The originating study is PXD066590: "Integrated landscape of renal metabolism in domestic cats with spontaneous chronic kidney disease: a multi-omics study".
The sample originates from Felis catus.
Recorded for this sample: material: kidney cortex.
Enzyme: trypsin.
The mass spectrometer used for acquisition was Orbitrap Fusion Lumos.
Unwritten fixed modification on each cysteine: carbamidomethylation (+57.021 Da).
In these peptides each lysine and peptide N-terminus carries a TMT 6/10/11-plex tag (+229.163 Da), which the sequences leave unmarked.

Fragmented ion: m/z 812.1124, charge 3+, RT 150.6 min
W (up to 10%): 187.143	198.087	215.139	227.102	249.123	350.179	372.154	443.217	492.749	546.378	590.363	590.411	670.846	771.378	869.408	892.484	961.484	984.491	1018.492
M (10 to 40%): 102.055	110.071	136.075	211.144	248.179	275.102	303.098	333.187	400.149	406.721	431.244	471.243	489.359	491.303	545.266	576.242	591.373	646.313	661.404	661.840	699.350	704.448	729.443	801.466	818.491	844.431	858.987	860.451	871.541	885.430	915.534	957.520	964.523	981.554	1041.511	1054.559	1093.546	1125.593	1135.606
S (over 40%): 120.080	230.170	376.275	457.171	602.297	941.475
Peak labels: y1 +K at 376.275; y2 +I at 489.359; y3 +T at 590.411; y4 +N at 704.448; y5 +N at 818.491; y6 +Y at 981.554; b3 +EQD at 602.297; b4 +P at 699.350; b6 +LE at 941.475; b7 +L at 1054.559; b8 +A at 1125.593; y5-17 at 801.466; y6-17 at 964.523; immonium E at 102.055; immonium Y at 136.075; tag ion at 230.170
ID: EQDPLELANTLYNNTIK (confidence 99%)
PTMs: only the fixed ones
Bonds covered: 11 of 16
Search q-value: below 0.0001
From protein: Deoxyribonuclease TATDN1 (TATDN1, A0ABI7YKW8)
Location: 437-453
Protein's organism: Felis catus
Observed mass: 2433.315 Da
Residues whose order the peaks leave open: E1-D3, L5-E6, N9-L11